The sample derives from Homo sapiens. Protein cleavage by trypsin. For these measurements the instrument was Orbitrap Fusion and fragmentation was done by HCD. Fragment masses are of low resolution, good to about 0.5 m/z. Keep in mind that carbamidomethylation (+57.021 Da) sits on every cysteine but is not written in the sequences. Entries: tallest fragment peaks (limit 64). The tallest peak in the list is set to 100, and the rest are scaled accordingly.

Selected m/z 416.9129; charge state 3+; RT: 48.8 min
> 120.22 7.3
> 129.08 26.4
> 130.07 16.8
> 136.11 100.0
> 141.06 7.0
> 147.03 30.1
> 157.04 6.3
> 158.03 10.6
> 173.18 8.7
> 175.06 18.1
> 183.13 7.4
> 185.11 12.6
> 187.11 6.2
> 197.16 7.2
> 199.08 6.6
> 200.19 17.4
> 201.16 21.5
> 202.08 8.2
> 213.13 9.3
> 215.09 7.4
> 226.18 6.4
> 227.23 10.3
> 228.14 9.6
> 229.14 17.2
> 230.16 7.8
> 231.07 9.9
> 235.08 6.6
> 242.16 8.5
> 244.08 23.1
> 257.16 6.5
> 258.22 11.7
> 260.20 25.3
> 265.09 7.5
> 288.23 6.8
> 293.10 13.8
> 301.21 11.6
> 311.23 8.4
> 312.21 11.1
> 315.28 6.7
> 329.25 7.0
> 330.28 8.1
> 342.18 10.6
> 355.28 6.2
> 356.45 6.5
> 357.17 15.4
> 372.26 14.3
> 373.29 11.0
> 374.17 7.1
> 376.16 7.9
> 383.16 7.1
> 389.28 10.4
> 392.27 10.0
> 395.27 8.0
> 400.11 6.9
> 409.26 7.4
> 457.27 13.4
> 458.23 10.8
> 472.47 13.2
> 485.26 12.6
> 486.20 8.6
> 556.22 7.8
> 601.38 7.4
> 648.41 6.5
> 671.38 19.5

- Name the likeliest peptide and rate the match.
  KDAGIYEVILK (confidence 0.99)

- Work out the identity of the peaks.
  - 147.03: y1
- 260.20: y2
- 472.47: y4
- 601.38: y5
- 301.21: y5^2
- 244.08: b2
- 315.28: b3
- 372.26: b4
- 485.26: b5
- 648.41: b6
- 389.28: b7^2
- 129.08: y1-H2O
- 242.16: y2-H2O
- 226.18: b2-H2O
- 136.11: imm. Y

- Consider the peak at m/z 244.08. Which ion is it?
  Ion b2 is the peak at m/z 244.08: the first 2 residues (KD), charge 1+.

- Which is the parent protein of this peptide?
  Myomesin-1 (MYOM1, P52179), residues 1421 to 1431.

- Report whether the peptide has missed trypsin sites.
  1 altogether: after K1.